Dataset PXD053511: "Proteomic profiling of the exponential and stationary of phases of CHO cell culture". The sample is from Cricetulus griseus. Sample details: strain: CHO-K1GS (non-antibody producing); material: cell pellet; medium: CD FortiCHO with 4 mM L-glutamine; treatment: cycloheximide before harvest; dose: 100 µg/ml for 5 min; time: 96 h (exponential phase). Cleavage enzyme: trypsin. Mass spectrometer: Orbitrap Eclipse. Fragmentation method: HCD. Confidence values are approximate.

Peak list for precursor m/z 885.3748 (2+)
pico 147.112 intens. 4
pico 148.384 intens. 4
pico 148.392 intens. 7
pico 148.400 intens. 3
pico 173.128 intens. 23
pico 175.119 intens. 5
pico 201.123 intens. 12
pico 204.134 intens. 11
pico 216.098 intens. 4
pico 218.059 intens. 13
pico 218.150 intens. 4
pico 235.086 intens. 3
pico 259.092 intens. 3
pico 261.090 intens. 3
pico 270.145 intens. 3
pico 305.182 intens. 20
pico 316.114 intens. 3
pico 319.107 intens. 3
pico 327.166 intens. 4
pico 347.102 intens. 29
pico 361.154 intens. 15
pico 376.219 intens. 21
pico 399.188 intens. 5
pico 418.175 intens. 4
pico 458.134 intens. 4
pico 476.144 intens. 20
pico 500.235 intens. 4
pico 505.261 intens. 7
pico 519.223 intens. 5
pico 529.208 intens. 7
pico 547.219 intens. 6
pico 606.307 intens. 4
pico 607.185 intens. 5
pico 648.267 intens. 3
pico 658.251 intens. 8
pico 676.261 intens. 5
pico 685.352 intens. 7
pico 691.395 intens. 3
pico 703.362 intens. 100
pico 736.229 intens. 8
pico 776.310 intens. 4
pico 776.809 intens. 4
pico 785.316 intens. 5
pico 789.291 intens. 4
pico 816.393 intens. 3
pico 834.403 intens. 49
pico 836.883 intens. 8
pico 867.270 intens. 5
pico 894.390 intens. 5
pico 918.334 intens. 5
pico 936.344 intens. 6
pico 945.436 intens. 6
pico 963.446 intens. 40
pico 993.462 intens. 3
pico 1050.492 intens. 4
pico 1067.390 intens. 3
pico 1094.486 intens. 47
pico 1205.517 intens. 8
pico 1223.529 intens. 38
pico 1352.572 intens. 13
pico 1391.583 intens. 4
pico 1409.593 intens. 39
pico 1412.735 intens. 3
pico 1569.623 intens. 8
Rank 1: SLC[Carbamidomethyl]GEEMEMPTEATGK
Confidence: almost certain
Not ruled out: none found
Mods: carbamidomethylation on C3; Elemental formula: C70H116N18O29S3; Theoretical neutral mass: 1768.7318 Da; Error: +1.8 ppm; Explained intensity: 88%; Observed mass: 1768.735 Da; Order not fixed by the main ion series: S1-L2
Peaks accounted for: y1 at 147.112 | a2 at 173.128 | b2 at 201.123 | y2 at 204.134 | internal-C[Carbamidomethyl]G at 218.059 | internal-EE at 259.092 | internal-EM at 261.090 | y3 at 305.182 | internal-GEE at 316.114 | internal-C[Carbamidomethyl]GE at 347.102 | b3 at 361.154 | y4 at 376.219 | internal-PTEA at 399.188 | b4 at 418.175 | internal-C[Carbamidomethyl]GEE at 476.144 | internal-PTEAT at 500.235 | y5 at 505.261 | a5 at 519.223 | b5-H2O at 529.208 | b5 at 547.219 | y6 at 606.307 | a6 at 648.267 | b6-H2O at 658.251 | b6 at 676.261 | y7-H2O at 685.352 | y7 at 703.362 | y14-H2O++ at 776.310 | y14-NH3++ at 776.809 | y14++ at 785.316 | b7-H2O at 789.291 | y8-H2O at 816.393 | y8 at 834.403 | b8-H2O at 918.334 | b8 at 936.344 | y9-H2O at 945.436 | y9 at 963.446 | b9 at 1067.390 | y10 at 1094.486 | y11-H2O at 1205.517 | y11 at 1223.529 | y12 at 1352.572 | y13-H2O at 1391.583 | y13 at 1409.593 | y14 at 1569.623